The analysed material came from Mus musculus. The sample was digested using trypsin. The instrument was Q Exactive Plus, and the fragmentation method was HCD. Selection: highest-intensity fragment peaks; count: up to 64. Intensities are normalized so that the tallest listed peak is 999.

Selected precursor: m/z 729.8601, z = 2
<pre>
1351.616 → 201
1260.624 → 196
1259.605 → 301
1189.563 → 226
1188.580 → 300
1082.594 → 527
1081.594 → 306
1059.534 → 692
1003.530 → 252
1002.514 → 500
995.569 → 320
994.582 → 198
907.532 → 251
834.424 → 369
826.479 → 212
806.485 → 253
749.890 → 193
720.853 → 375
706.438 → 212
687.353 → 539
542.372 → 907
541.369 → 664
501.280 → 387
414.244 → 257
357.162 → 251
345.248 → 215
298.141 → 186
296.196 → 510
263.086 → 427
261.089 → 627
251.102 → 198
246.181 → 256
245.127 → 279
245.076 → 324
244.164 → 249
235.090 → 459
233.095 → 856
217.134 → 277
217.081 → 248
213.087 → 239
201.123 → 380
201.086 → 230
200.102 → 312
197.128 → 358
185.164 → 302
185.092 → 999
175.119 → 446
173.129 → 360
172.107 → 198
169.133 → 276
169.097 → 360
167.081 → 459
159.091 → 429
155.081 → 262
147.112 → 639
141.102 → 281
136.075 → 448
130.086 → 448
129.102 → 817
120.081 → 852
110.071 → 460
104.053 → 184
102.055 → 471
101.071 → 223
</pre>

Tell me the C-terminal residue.
R, that is, arginine.

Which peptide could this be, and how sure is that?
QAAEGPAFWSPAAR
Confidence in the match: near certain, 99%

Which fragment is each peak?
m/z 175.119: y1
m/z 414.244: y4
m/z 501.280: y5
m/z 687.353: y6
m/z 834.424: y7
m/z 1002.514: y9
m/z 1059.534: y10
m/z 1188.580: y11
m/z 1259.605: y12
m/z 200.102: b2
m/z 101.071: a1
m/z 172.107: a2
m/z 720.853: parent-H2O++
m/z 102.055: imm. E
m/z 120.081: imm. F
m/z 159.091: imm. W

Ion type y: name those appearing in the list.
y1, y4, y5, y6, y7, y9, y10, y11 and y12.

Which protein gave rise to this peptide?
Protein TMED8 (Tmed8, Q3UHI4), residues 5 to 18.